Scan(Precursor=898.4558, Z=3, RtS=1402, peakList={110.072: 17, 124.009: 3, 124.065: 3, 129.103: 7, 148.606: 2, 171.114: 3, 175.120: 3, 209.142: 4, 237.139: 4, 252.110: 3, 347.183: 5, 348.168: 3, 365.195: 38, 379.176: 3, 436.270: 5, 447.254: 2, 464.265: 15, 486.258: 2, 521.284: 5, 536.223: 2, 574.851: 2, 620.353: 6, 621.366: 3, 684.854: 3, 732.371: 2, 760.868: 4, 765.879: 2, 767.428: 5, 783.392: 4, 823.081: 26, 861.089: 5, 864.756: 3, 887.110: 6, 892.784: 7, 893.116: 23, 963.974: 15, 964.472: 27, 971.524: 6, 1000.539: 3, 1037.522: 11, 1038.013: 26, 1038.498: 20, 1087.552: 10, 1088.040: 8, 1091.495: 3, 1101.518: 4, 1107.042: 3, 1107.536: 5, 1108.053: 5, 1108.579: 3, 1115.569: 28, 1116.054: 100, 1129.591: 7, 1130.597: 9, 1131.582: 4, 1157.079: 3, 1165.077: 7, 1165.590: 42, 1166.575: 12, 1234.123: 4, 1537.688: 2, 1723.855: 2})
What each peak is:
b(3): 365.195
y(21)++: 1115.569
y(18)++ 13C: 964.472
precursor-NH3+++ 13C: 893.116
imm H: 110.072
y(18)++: 963.974
b(4): 464.265
y(19)++: 1037.522
y(12) 13C: 1130.597
precursor-NH3+++: 892.784
y(12): 1129.591
y(22)++: 1165.077
y(10): 971.524
b(6): 620.353
b(7): 767.428
y(21)-NH3++ 13C: 1107.536
a(4): 436.270
b(5): 521.284
b(3)-H2O: 347.183
b(3)-NH3: 348.168
y(21)-NH3++: 1107.042
y(1): 175.120
y(7): 732.371
y(10)++: 486.258
Peptide: LNHVGVFPYHREDGTPAAAMAGQVR - 0.90
Modifications: none
Chemical formula: C118H181N37O34S
Calculated mass: 2692.3292 Da
Error: +6.1 ppm
Bonds covered: 9 of 24
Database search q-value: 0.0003
Neutral mass: 2692.346 Da

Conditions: Cleavage enzyme: trypsin. Note that the data were acquired on Orbitrap Exploris 480 with HCD fragmentation.